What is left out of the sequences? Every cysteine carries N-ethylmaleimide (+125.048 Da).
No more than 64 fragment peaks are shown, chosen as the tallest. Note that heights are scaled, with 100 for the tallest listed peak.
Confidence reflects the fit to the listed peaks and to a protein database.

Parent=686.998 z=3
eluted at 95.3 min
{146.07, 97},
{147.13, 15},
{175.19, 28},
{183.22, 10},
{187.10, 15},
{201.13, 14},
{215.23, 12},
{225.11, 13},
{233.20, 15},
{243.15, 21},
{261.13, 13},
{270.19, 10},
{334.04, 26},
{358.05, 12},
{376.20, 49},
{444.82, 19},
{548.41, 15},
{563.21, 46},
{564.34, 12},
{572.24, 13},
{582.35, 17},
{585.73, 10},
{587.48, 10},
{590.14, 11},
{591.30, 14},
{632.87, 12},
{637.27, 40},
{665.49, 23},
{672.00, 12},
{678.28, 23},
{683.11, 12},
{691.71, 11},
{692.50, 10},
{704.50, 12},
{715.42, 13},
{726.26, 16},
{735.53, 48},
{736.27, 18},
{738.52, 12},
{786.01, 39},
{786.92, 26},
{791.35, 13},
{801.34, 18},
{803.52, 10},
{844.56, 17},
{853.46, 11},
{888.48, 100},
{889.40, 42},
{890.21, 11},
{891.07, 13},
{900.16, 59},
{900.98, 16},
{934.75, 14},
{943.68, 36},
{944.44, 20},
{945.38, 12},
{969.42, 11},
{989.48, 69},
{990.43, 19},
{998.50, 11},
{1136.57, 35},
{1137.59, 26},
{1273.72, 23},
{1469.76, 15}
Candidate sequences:
1) [Acetyl]-MSDLTPVHFTPLDSSVDR | 0.80
2) anything else | 0.20
Neutral mass: 2057.972 Da
Annotation: 146.07 is a1; 175.19 is y1; 233.20 is a2; 243.15 is b2-H2O; 261.13 is b2; 358.05 is b3-H2O; 376.20 is b3; 444.82 is y8++; 563.21 is y5; 564.34 is y5 M+1; 572.24 is b5-H2O; 590.14 is b5; 637.27 is y11++; 678.28 is y6; 691.71 is b12++; 735.53 is y13++; 786.01 is y14++; 791.35 is y7; 888.48 is y8; 889.40 is y8 M+1; 891.07 is y16-H2O++; 900.16 is y16++; 943.68 is y17++; 989.48 is y9; 990.43 is y9 M+1; 1136.57 is y10; 1137.59 is y10 M+1; 1273.72 is y11; 1469.76 is y13

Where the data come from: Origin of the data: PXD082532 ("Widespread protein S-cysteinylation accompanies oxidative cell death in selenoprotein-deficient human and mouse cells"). Species in the dataset: Homo sapiens and Mus musculus. Recorded for this sample: extract: in-gel tryptic digest. Peptides were produced with trypsin as the protease. Setup: Orbitrap Fusion Lumos, HCD. Fragment masses are of low resolution, good to about 0.5 m/z.